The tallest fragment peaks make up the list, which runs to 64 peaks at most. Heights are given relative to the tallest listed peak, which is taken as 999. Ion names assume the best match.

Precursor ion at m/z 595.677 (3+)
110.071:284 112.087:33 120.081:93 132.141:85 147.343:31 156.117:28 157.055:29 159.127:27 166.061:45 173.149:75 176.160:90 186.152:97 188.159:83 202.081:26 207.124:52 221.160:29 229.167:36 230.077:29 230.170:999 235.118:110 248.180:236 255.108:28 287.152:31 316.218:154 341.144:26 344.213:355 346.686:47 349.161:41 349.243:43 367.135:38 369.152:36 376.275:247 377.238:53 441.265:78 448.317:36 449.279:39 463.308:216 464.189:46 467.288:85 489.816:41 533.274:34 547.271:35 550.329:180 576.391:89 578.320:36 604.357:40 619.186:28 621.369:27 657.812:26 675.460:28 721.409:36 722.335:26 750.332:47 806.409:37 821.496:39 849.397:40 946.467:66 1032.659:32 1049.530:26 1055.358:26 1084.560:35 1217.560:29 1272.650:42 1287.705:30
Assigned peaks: 376.275 -> y_1, 463.308 -> y_2, 576.391 -> y_3, 675.460 -> y_4, 489.816 -> y_6++, 604.357 -> y_8++, 721.409 -> y_10++, 344.213 -> b_1, 441.265 -> b_2, 578.320 -> b_3, 346.686 -> b_4++, 946.467 -> b_6-NH3, 547.271 -> b_7-NH3++, 316.218 -> a_1, 550.329 -> a_3, 349.161 -> internal PHN, 367.135 -> internal HND, 464.189 -> internal PHND, 110.071 -> immonium H, 112.087 -> immonium R-NH3, 120.081 -> immonium F, 230.170 -> cleaved tag
What it could be:
  [TMT6plex]-NPHNDRFVLSK[TMT6plex] - 0.99
Monoisotopic mass: 1784.0099 Da; Intensity explained: 61%; Bonds covered: 9 of 10; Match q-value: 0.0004; Organism: Homo sapiens; Order not fixed by the main ion series: R6-F7

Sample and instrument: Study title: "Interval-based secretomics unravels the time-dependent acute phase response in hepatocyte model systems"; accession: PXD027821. The sample was sourced from Homo sapiens. Recorded for this sample: material: secretome (cell culture supernatant). Protease used: trypsin. Instrument for these spectra: Q Exactive.